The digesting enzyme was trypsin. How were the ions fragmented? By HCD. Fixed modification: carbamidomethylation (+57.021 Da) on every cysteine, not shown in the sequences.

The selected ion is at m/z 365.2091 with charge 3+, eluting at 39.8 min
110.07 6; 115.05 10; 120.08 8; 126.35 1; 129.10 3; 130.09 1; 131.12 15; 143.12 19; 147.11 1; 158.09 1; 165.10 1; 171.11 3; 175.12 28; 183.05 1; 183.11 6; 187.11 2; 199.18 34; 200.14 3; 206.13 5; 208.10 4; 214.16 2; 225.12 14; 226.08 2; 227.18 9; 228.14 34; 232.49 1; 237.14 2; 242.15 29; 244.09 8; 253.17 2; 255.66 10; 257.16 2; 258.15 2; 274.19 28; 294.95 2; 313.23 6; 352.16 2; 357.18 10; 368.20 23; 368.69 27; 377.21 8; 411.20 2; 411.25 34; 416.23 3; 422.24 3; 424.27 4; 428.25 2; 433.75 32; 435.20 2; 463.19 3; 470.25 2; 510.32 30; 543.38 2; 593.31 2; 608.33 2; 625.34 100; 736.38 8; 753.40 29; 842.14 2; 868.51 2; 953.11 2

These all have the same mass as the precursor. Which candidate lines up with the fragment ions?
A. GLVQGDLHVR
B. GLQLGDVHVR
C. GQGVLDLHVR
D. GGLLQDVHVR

D (GGLLQDVHVR).

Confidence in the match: almost certain
Peak assignments:
y5: 625.34
y3: 411.25
b3: 228.14
LL-CO internal: 199.18
y7^2+: 433.75
y4: 510.32
LQ internal: 242.15
y6: 753.40
y2: 274.19
y1: 175.12
y6-NH3^2+: 368.69
y6-H2O^2+: 368.20
GL-CO internal: 143.12
LQD internal: 357.18
b2: 115.05
y4^2+: 255.66
LL internal: 227.18
QD internal: 244.09
y6^2+: 377.21
y6-NH3: 736.38
imm. H: 110.07
y3^2+: 206.13
a3: 200.14
GL internal: 171.11
VH internal: 237.14
LQ-CO internal: 214.16
DVH internal: 352.16
y2-NH3: 257.16
y1-NH3: 158.09